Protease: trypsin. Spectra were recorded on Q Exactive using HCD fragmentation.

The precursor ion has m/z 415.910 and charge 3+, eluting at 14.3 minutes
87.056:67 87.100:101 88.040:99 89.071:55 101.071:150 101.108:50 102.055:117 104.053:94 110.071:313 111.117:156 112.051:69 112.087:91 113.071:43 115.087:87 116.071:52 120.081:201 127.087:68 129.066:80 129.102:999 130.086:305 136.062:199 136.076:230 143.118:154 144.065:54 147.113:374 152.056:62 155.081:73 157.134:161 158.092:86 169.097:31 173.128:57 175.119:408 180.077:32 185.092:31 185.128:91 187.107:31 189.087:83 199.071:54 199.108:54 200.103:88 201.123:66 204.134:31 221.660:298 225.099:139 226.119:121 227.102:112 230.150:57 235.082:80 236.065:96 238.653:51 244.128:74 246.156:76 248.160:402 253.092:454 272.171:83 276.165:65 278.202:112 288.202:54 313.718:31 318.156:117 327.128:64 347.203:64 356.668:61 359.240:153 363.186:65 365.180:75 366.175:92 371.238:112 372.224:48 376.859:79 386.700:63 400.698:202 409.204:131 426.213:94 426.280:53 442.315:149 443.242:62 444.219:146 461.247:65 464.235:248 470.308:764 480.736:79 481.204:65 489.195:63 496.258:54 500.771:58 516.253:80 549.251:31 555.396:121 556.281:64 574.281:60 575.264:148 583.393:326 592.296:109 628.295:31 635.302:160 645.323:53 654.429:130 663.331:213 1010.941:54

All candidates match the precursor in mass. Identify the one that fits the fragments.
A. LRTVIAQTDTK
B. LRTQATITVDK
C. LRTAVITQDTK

A, sequence LRTVIAQTDTK. How many b and y ions match? 10 for A, 2 for B and 6 for C.

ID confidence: 0.99
Marked peaks:
mz,ion
88.040,immonium D
101.071,immonium Q
101.108,immonium K
112.087,immonium R-17
116.071,y(2)-17^2+
127.087,b(2)-17^2+
129.102,y(1)-18
130.086,y(1)-17
147.113,y(1)
230.150,y(2)-18
248.160,y(2)
363.186,y(3)
371.238,b(3)
442.315,a(4)
464.235,y(4)
470.308,b(4)
555.396,a(5)
574.281,y(5)-18
575.264,y(5)-17
583.393,b(5)
592.296,y(5)
645.323,y(6)-18
654.429,b(6)
663.331,y(6)